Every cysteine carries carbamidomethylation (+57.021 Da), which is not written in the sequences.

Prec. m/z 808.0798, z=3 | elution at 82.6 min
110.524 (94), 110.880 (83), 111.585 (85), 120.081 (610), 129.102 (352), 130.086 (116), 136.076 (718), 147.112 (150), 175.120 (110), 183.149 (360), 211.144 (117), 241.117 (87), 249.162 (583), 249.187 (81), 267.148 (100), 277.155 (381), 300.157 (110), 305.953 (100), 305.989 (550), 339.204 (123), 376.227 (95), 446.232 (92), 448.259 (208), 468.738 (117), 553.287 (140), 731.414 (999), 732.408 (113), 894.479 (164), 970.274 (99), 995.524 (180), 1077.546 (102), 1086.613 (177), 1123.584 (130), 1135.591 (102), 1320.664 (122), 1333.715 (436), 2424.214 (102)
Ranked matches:
#1 YIVAEQSNPSPIQTYPSVMGLK (90%)
PTMs: none | Calculated mass: 2421.2250 Da | Cleavages seen: 9 of 21 | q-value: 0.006 | Precursor neutral mass: 2421.218 Da
Explained peaks: 147.112 is y1; 448.259 is y4; 731.414 is y7; 894.479 is y8; 995.524 is y9; 1123.584 is y10; 1333.715 is y12; 277.155 is b2; 376.227 is b3; 129.102 is y1-18; 130.086 is y1-17; 553.287 is y10-18^2+; 249.162 is a2; 183.149 is int. PI-28; 211.144 is int. PI; 300.157 is int. VAE; 339.204 is int. PIQ; 136.076 is imm. Y

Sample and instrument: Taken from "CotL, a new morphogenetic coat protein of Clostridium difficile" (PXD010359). Sample species: Clostridioides difficile 630. The enzyme used for digestion was trypsin. Spectra from Q Exactive HF, fragmentation method HCD.